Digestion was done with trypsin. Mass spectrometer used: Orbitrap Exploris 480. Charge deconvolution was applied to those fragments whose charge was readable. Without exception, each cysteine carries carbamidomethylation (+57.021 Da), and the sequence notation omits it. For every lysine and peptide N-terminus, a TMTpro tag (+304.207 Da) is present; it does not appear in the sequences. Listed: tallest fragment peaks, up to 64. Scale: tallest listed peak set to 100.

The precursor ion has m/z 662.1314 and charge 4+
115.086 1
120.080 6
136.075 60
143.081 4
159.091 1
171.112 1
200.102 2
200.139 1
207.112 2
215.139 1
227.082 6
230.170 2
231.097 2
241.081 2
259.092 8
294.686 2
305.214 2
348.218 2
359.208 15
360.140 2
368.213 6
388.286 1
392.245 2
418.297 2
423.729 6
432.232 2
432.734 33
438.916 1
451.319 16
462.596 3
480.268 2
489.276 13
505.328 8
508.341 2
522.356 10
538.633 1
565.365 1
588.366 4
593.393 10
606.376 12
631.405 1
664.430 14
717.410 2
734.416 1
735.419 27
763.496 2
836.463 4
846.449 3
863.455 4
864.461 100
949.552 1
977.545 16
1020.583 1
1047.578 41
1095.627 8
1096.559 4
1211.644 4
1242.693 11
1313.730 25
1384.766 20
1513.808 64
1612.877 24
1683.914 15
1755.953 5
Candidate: KQDDFAAEVAAQVAAAK
Estimated probability: 99%
Theoretical neutral mass: 2644.5006 Da | Backbone bonds with an ion: 12 of 16 | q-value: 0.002 | Observed mass: 2644.496 Da | Order taken from the database: K1-D4, A11-Q12
Explained peaks: b8 (1513.808) | b6 (1313.730) | b9 (1612.877) | b7 (1384.766) | y1 (451.319) | b10 (1683.914) | y4 (664.430) | b5 (1242.693) | y3 (593.393) | y2 (522.356) | y2-17 (505.328) | b4 (1095.627) | Imm-F (120.080) | y5 (763.496) | cleaved tag (305.214)